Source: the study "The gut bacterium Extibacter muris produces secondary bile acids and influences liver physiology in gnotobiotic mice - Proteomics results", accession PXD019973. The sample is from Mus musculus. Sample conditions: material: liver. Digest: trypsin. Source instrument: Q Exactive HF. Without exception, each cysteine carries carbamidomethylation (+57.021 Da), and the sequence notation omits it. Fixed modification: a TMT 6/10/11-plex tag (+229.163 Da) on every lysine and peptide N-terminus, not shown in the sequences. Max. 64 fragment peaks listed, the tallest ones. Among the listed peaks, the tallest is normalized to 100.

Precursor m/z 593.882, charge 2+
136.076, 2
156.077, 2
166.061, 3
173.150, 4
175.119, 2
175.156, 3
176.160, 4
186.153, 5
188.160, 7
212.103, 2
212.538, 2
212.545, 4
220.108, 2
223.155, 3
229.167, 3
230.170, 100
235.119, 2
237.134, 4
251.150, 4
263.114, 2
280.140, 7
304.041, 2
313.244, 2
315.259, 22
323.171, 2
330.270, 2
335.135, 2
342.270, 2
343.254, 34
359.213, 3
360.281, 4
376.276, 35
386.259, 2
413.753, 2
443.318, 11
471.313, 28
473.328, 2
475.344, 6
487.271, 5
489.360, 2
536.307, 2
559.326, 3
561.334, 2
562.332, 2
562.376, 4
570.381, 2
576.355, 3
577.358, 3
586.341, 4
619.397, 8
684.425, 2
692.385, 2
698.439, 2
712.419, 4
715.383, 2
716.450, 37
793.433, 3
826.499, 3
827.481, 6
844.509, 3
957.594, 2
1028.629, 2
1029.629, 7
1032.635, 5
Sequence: IQPGSVK (low); alternatively LQPGSVK (low)
Mass alone cannot separate the I and L versions.
Explained peaks (top candidate): 230.170 = whole tag; 315.259 = a1; 343.254 = b1; 376.276 = y1; 413.753 = y6-H2O++; 443.318 = a2; 471.313 = b2; 475.344 = y2; 562.376 = y3; 619.397 = y4; 684.425 = a5; 698.439 = y5-H2O; 712.419 = b5; 716.450 = y5; 826.499 = y6-H2O; 827.481 = y6-NH3; 844.509 = y6